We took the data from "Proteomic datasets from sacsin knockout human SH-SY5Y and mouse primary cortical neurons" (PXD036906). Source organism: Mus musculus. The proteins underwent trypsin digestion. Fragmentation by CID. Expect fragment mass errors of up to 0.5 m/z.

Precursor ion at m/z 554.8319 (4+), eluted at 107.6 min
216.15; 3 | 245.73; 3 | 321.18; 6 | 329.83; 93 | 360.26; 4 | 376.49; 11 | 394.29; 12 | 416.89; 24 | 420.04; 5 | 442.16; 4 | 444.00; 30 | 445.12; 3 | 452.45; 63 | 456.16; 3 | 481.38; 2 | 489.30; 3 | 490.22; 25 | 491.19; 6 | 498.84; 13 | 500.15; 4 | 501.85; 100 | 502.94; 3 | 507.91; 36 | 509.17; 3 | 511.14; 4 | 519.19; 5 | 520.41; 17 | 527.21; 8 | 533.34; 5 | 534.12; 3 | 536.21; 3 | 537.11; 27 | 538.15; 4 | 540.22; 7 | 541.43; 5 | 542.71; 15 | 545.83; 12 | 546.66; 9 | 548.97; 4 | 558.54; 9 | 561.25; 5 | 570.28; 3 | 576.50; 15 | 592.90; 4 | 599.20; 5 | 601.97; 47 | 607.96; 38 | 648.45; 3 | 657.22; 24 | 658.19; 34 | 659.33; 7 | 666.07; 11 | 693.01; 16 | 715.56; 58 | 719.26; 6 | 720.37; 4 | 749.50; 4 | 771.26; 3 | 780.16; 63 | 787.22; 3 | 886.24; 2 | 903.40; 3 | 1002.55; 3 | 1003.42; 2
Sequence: (+229.16)-TAAFVLAVLSQVEPANK(+229.16)
Confidence: 99%
Modifications: a TMT 6/10/11-plex tag on the N-terminus and a TMT 6/10/11-plex tag on K17; Monoisotopic mass: 2215.2982 Da; Precursor mass error: +0.1 ppm; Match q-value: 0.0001; From protein: RNA helicase (Ddx19b, Q8BZY3); Location: 160-176; Residues the ladder does not order: T1-V5
Explained peaks: 329.83: y4^2, 376.49: y1, 394.29: y5^2, 416.89: b6^2, 444.00: y6^2, 452.45: b7^2, 490.22: y2, 491.19: y2 isotope, 501.85: b8^2, 507.91: y7^2, 542.71: y8-17^2 or y8-18^2, 558.54: b9^2, 561.25: y3, 601.97: b10^2, 607.96: y9^2, 657.22: y10^2 or b11-18^2, 658.19: y4, 659.33: y4 isotope, 666.07: b11^2, 693.01: y11^2, 715.56: b12^2, 719.26: b5, 720.37: b5 isotope, 749.50: y12^2, 780.16: b13^2, 903.40: b7, 1002.55: b8, 1003.42: b8 isotope